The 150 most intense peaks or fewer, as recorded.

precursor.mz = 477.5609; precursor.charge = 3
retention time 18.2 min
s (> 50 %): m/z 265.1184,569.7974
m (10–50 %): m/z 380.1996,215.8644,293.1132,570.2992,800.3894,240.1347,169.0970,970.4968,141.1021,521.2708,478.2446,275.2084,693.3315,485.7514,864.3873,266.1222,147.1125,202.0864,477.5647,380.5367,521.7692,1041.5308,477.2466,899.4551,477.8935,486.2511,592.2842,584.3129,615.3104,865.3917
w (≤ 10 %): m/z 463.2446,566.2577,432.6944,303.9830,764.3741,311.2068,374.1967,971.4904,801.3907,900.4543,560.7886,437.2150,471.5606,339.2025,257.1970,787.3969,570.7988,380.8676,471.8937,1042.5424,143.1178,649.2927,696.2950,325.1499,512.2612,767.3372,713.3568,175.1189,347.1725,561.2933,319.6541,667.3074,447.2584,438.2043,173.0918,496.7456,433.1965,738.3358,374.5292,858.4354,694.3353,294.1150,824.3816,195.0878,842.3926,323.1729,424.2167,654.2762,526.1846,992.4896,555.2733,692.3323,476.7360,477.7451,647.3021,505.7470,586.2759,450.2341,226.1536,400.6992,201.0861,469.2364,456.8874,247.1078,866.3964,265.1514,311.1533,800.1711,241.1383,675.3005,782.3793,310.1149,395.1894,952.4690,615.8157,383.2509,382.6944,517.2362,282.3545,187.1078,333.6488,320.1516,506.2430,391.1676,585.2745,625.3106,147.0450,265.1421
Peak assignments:
- 175.12: y1 +R
- 463.24: y3 +C(+57.02)K
- 592.28: y4 +E
- 693.33: y5 +T
- 347.17: y5^2
- 764.37: y6 +A
- 382.69: y6^2
- 647.30: y11^2
- 195.09: b2 +HG
- 437.22: b4 +LE
- 566.26: b5 +E
- 667.31: b6 +T
- 738.34: b7 +A
- 424.22: y7-H2O^2
- 649.29: b6-H2O
- 325.15: b6-H2O^2
- 471.56: precursor-H2O^3
- 477.56: precursor^3
- 471.89: precursor-H2O^3 isotope
- 694.34: y5 isotope
Hits:
* HGLEETATEC(+57.02)KR (prob. 90%)
Modifications: carbamidomethylation on C10; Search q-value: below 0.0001; Neutral mass: 1429.661 Da; Residues the ladder does not order: L3-E4, C10-K11

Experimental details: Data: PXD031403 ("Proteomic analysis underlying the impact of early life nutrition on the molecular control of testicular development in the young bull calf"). The material is from Bos taurus. Conditions of this sample: material: testes parenchyma. Digested with trypsin. The mass spectrometer used was Q Exactive, with HCD as the fragmentation method.